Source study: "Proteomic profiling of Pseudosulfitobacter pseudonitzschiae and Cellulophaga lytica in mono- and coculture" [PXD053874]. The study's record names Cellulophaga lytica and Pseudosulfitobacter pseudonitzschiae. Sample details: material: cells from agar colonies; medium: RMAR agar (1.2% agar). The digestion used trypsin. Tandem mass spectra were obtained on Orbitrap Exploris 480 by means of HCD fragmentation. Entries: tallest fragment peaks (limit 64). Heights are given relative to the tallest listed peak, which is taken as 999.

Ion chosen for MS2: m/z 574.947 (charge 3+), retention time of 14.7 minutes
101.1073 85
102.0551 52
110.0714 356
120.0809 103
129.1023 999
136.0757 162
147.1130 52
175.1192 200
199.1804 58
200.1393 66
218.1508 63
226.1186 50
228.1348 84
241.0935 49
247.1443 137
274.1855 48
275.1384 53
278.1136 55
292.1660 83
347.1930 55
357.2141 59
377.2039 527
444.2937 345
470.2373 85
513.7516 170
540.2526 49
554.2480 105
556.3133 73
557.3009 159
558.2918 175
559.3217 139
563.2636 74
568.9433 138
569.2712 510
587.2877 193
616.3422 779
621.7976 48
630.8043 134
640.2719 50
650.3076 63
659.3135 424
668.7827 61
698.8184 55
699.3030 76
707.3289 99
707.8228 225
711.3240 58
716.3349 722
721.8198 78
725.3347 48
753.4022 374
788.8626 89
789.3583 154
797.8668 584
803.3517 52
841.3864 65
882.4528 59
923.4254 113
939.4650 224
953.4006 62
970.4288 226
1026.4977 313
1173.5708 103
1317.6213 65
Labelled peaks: 175.12: y1; 274.19: y2; 444.29: y4; 559.32: y5; 616.34: y6; 753.40: y7; 377.20: y7(2+); 882.45: y8; 939.47: y9; 470.24: y9(2+); 1026.50: y10; 513.75: y10(2+); 1173.57: y11; 587.29: y11(2+); 630.80: y12(2+); 1317.62: y13; 659.31: y13(2+); 716.33: y14(2+); 797.87: y15(2+); 292.17: b2; 841.39: b8; 970.43: b9; 554.25: b10(2+); 640.27: b12(2+); 668.78: b13(2+); 621.80: y12-H2O(2+); 650.31: y13-H2O(2+); 707.33: y14-H2O(2+); 707.82: y14-NH3(2+); 788.86: y15-H2O(2+); 789.36: y15-NH3(2+); 275.14: b2-NH3; 953.40: b9-NH3; 101.11: a1; 568.94: prec-H2O(3+); 569.27: prec-NH3(3+); 278.11: YN internal; 102.06: immonium E; 110.07: immonium H; 120.08: immonium F; 136.08: immonium Y
ID: KYNGSFSGEHGDGIVR (99%)
Mods: none | Monoisotopic mass: 1721.8121 Da | Matched intensity: 76% | Taxon: Cellulophaga lytica | Neutral mass: 1721.819 Da | Residues whose order the peaks leave open: none